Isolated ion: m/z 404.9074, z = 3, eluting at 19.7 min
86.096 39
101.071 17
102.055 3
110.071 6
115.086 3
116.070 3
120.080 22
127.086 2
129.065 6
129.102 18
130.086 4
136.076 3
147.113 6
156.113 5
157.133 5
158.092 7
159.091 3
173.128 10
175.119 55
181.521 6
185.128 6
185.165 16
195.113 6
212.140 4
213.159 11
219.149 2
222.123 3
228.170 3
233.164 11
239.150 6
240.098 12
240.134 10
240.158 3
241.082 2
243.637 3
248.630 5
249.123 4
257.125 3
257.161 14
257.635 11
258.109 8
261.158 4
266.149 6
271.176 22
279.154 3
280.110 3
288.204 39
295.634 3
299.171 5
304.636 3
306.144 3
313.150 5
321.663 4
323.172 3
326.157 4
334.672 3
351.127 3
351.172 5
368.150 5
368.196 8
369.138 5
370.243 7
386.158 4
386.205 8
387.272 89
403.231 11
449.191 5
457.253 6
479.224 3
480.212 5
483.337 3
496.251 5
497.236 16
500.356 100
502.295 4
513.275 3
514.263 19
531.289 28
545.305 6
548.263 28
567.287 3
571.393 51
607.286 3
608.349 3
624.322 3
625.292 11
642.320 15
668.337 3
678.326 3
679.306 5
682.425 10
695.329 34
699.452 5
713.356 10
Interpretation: KQEQQALVLR - 99%
PTMs: none; Theoretical neutral mass: 1211.6986 Da; Mass error: +1.4 ppm; Bonds covered: 8 of 9; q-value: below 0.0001; Source protein: Myb family DNA-binding domain-containing protein (TGME49_275480, S8GDA5); Residues: 821-830; Protein's organism: Toxoplasma gondii; Residues whose order the peaks leave open: K1-Q2
Marked peaks: y1 at 175.119, y2 at 288.204, y3 at 387.272, y4 at 500.356, y5 at 571.393, y6 at 699.452, b2 at 257.161, b3 at 386.205, b4 at 514.263, b4++ at 257.635, b5 at 642.320, b5++ at 321.663, b6 at 713.356, y1-NH3 at 158.092, y2-NH3 at 271.176, y3-NH3 at 370.243, y6-NH3 at 682.425, b2-H2O at 239.150, b2-NH3 at 240.134, b2-H2O++ at 120.080, b3-H2O at 368.196, b4-H2O at 496.251, b4-NH3 at 497.236, b4-H2O++ at 248.630, b4-NH3++ at 249.123, b5-NH3 at 625.292, b5-NH3++ at 313.150, int. AL-CO at 157.133, int. AL at 185.128, int. LV-CO at 185.165, int. LV at 213.159, int. QE-H2O at 240.098, int. QQ at 257.125, int. QE at 258.109, imm(L/I) at 86.096, imm(Q) at 101.071, imm(E) at 102.055

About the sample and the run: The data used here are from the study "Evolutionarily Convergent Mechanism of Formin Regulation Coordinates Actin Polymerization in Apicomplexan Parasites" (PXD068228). The biological material was derived from Toxoplasma gondii ME49. Recorded for this sample: strain: ME49; extract: in-gel tryptic digest. For digestion, trypsin was used. Source instrument: Orbitrap Eclipse.